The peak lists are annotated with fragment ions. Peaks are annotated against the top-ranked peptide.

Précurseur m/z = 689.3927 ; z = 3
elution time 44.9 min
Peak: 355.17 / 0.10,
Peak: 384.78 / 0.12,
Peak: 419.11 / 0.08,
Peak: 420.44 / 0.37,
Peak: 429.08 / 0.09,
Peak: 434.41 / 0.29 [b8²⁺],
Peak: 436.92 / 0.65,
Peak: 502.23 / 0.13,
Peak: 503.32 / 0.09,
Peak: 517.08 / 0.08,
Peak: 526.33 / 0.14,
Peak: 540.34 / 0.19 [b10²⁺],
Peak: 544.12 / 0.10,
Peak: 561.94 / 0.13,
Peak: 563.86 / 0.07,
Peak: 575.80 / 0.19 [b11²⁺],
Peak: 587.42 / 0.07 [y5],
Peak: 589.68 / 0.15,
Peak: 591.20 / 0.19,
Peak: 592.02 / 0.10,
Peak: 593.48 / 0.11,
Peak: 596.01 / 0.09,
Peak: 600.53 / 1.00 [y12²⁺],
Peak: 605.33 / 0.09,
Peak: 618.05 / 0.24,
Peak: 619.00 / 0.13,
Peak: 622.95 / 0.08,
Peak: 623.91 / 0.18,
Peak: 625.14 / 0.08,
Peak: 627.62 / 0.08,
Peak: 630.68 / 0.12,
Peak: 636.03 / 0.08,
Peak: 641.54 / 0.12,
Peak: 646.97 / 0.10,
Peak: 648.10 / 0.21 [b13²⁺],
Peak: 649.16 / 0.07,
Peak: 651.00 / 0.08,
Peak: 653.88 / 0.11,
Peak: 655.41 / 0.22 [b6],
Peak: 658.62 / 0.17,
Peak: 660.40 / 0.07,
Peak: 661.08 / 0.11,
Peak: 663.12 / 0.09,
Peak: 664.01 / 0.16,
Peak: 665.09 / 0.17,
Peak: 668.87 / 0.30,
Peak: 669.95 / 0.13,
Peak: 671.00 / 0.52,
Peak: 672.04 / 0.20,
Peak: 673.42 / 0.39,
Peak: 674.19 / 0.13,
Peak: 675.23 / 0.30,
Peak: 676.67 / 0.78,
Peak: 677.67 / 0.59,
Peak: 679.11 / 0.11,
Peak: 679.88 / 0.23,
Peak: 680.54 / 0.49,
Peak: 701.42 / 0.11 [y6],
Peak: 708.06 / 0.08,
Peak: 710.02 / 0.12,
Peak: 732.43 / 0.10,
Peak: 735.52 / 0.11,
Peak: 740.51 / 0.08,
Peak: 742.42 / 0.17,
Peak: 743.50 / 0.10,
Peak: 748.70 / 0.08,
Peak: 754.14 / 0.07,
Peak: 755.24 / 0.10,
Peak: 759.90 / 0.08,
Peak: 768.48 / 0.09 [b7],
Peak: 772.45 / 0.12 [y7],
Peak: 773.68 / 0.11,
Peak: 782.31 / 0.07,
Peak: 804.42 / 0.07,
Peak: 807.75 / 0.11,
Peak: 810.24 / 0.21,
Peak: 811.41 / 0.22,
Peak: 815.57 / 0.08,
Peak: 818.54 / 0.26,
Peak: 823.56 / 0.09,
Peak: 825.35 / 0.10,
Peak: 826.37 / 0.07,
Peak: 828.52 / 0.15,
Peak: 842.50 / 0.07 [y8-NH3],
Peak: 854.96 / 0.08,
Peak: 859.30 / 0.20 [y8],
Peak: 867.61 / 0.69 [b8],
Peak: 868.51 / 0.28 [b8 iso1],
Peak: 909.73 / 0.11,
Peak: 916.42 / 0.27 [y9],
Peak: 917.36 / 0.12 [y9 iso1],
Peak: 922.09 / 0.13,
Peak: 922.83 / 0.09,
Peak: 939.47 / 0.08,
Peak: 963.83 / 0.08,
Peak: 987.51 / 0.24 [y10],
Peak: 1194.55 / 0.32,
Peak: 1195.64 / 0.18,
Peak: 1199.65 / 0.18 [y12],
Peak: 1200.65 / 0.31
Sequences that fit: {"RLKEAGIVPDAGSANAVLER": "very strong, 99%"}
Molecular formula: C88H152N28O29
Calculated monoisotopic mass: 2065.1280 Da
Precursor error: +13.7 ppm
Backbone bonds with an ion: 9 of 19

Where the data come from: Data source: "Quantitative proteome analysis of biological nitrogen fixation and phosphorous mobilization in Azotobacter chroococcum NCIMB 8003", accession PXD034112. The sample: organism: Azotobacter chroococcum; strain: NCIMB 8003; material: cells. The sample was digested using trypsin. The fragmentation method was CID, and the measurements were made on Orbitrap Fusion. Fragment masses are of low resolution, good to about 0.5 m/z.